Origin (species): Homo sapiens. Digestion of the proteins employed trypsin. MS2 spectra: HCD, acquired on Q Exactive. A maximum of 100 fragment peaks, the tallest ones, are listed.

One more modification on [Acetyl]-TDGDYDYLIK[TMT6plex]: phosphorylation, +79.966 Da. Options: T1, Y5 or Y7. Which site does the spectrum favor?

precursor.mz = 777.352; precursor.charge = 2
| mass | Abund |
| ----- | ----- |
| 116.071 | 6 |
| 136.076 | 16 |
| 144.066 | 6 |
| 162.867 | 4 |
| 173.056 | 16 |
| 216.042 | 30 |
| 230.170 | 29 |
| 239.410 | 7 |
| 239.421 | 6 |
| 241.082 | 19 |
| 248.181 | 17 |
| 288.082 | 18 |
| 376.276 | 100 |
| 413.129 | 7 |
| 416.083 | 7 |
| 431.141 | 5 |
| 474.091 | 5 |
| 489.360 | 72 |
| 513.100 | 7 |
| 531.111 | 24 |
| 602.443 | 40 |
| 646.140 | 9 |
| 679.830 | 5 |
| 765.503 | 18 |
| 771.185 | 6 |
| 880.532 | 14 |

y4 at 765.503 and y5 at 880.532 can be explained by Y5 but not by Y7. The ion evidence from b1 at 144.066 and b4 at 431.141 matches a modified Y5 and not a modification on T1. The answer is Y5, corresponding to [Acetyl]-TDGDY[Phospho]DYLIK[TMT6plex].

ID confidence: fairly confident
What each peak is: y1 376.28; y2 489.36; y3 602.44; y4 765.50; y5 880.53; b1 144.07; b4 431.14; b2-H2O 241.08; b4-H2O 413.13; b6-H2O 771.19; a1 116.07; int DG 173.06; int DGD 288.08; int GDY[Phospho] 416.08; int DY[Phospho]D 474.09; int DGDY[Phospho] 531.11; imm(Y) 136.08; imm(Y(ph)) 216.04; intact tag 230.17